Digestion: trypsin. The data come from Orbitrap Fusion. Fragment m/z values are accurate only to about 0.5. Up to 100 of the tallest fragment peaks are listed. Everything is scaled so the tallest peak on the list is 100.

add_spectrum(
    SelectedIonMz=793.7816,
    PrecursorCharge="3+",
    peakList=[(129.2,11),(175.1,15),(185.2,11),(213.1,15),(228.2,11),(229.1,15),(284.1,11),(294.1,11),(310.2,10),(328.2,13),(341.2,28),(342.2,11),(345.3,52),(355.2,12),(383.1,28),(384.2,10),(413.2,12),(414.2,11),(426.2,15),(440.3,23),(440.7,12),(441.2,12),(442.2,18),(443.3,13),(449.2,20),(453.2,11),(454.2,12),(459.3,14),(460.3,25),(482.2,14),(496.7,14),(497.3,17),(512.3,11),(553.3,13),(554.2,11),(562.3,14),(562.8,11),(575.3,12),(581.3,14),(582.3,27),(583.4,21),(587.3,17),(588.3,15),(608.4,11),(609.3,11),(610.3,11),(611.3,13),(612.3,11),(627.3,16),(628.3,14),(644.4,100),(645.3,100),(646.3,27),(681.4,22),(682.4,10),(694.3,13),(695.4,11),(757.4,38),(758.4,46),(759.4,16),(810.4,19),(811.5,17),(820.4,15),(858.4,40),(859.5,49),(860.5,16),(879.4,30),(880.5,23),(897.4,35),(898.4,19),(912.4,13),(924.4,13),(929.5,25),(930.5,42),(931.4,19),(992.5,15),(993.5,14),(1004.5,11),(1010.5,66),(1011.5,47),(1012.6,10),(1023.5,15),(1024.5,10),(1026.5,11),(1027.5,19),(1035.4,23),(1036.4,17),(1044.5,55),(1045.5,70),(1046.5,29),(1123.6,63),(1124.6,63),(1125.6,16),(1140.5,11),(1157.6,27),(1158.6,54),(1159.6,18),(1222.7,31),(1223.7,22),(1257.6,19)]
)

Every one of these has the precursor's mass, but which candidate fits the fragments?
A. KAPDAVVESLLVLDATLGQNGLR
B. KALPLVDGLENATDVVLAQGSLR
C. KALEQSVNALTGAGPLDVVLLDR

The answer is KAPDAVVESLLVLDATLGQNGLR, option A. b and y ions with a match: 24 for A, 7 for B and 3 for C.

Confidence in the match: 0.99
Peak assignments: y1 = 175.1, y3-NH3 = 328.2, b7(2+) = 341.2, y3 = 345.3, y4-NH3 = 442.2, b9(2+) = 449.2, y4 = 459.3, b11(2+) = 562.3, b6 = 582.3, y5 = 587.3, y6-NH3 = 627.3, y6 = 644.4, b7 = 681.4, b7+i = 682.4, y7 = 757.4, b8 = 810.4, y8 = 858.4, b17-H2O(2+) = 859.5, b9-H2O = 879.4, b9 = 897.4, b9+i = 898.4, y9-NH3 = 912.4, y9 = 929.5, b10-H2O = 992.5, b10 = 1010.5, b10+i = 1011.5, y10-H2O = 1026.5, y10-NH3 = 1027.5, y10 = 1044.5, b11 = 1123.6, y11 = 1157.6, b12 = 1222.7, b12+i = 1223.7